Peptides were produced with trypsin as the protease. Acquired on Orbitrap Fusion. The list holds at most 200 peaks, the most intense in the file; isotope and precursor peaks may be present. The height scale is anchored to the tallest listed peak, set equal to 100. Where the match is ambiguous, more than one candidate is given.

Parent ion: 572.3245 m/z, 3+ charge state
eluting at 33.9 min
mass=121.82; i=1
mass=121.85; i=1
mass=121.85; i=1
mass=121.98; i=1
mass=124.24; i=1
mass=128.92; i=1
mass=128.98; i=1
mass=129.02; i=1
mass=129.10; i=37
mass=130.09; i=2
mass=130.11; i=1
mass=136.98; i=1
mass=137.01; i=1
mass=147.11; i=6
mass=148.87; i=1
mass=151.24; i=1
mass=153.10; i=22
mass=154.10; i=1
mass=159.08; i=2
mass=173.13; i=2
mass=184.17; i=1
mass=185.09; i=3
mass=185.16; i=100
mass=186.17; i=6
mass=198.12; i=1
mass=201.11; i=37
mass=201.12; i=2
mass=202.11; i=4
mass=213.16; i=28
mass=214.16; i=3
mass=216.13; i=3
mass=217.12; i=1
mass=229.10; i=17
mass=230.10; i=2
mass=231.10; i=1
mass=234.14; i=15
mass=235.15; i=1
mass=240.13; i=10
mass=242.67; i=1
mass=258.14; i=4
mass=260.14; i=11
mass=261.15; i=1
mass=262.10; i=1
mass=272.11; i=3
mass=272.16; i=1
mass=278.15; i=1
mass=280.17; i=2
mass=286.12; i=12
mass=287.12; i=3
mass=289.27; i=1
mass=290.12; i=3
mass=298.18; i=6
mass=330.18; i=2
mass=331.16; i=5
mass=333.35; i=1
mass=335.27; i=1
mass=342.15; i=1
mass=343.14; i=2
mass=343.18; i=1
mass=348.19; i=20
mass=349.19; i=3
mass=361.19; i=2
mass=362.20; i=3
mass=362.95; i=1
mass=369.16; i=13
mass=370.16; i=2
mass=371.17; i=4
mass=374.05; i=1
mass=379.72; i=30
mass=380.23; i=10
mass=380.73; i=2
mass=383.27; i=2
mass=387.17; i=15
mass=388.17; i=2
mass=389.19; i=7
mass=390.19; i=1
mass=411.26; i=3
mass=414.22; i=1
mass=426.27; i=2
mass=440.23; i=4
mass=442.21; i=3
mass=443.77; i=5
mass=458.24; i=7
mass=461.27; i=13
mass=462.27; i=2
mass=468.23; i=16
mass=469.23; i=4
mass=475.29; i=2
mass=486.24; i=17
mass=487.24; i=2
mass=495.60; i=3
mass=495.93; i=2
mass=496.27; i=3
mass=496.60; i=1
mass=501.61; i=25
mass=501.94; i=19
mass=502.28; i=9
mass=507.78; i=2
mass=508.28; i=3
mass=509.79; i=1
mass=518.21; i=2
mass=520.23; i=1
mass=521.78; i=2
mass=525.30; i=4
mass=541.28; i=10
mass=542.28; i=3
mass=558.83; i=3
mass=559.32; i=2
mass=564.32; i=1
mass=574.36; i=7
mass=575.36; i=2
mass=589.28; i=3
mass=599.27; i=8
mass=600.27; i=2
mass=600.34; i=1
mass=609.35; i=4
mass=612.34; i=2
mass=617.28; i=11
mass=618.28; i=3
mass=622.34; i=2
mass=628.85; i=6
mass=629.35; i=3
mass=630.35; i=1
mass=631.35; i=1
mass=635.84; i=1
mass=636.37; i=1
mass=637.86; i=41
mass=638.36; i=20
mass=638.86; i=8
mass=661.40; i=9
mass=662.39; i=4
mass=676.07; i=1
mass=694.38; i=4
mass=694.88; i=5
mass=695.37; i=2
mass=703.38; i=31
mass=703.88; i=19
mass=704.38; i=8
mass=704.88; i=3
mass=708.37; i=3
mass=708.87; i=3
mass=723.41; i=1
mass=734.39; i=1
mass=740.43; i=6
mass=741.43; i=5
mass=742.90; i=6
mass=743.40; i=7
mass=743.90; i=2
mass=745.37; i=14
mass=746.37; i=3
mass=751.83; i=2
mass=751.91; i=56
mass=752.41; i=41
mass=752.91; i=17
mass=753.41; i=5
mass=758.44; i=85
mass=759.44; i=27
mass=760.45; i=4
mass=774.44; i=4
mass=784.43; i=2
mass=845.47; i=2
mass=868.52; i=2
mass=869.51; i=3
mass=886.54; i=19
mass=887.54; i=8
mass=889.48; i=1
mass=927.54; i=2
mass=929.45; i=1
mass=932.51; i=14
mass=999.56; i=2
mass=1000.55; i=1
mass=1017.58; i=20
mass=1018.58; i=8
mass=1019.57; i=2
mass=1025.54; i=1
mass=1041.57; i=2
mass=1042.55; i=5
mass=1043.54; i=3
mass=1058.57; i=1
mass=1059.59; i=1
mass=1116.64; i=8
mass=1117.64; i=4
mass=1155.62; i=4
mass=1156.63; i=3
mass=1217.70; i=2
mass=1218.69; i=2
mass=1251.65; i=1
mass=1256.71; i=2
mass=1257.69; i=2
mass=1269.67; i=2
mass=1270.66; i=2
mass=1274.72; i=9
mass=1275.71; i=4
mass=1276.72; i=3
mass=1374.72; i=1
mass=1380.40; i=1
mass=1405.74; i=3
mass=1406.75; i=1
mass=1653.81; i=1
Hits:
1. IVPMGTVMKPSIINSK - 99%
Modifications: none | Elemental formula: C76H135N19O21S2 | Theoretical neutral mass: 1713.9521 Da | Mass error: -0.3 ppm | Matched intensity: 80% | Bonds covered: 13 of 15 | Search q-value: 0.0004 | Precursor neutral mass: 1713.952 Da | Order taken from the database: I1-V2, P10-S11
Fragment ions: y1-18 (129.10), y1-17 (130.09), y1-18 13C (130.11), y1 (147.11), int(GT) (159.08), int(TV-28) (173.13), int(PS) (185.09), a2 (185.16), a2 13C (186.17), int(PM-28) (201.11), int(TV) (201.12), int(PM-28) 13C (202.11), b2 (213.16), b2 13C (214.16), y2-18 (216.13), y2-17 (217.12), int(PM) (229.10), int(PM) 13C (230.10), y2 (234.14), y2 13C (235.15), int(GTV-18) (240.13), int(GTV) (258.14), int(MK) (260.14), int(MK) 13C (261.15), int(MGT-18) (272.11), int(PSI-18) (280.17), int(PMG) (286.12), int(PMG) 13C (287.12), int(MGT) (290.12), int(PSI) (298.18), y3-18 (330.18), y3-17 (331.16), y3 (348.19), y3 13C (349.19), y7(2+) (379.72), y7(2+) 13C (380.23), y7(2+) 13C2 (380.73), int(PMGT) (387.17), int(PMGT) 13C (388.17), int(MGTV) (389.19), int(MGTV) 13C (390.19), int(PSII) (411.26), int(KPSI) (426.27), y8(2+) (443.77), y4 (461.27), y4 13C (462.27), int(PMGTV) (486.24), int(PMGTV) 13C (487.24), y14(3+) (501.61), y14(3+) 13C (501.94), y14(3+) 13C2 (502.28), int(PSIIN) (525.30), y10(2+) (558.83), y10(2+) 13C (559.32), y5 (574.36), y5 13C (575.36), y11(2+) (609.35), int(PSIINS) (612.34), int(PMGTVM) (617.28), int(PMGTVM) 13C (618.28), y12-18(2+) (628.85), y12-18(2+) 13C (629.35), y12(2+) (637.86), y12(2+) 13C (638.36), y12(2+) 13C2 (638.86), y13-18(2+) (694.38), y13-18(2+) 13C (694.88), y13(2+) (703.38), y13(2+) 13C (703.88), y13(2+) 13C2 (704.38), y13(2+) 13C3 (704.88), y7-18 (740.43), y14-18(2+) (742.90), y14-18(2+) 13C (743.40), y14-18(2+) 13C2 (743.90), y14(2+) (751.91), y14(2+) 13C (752.41), y14(2+) 13C2 (752.91), y14(2+) 13C3 (753.41), y7 (758.44), y7 13C (759.44), y7 13C2 (760.45), y8-18 (868.52), y8-17 (869.51), y8 (886.54), y8 13C (887.54), y9-18 (999.56), y9-17 (1000.55), y9 (1017.58), y9 13C (1018.58), y10 (1116.64), y10 13C (1117.64), y11 (1217.70), y12-18 (1256.71), y12-17 (1257.69), y12 (1274.72), y12 13C (1275.71), y12 13C2 (1276.72), y13 (1405.74), y13 13C (1406.75)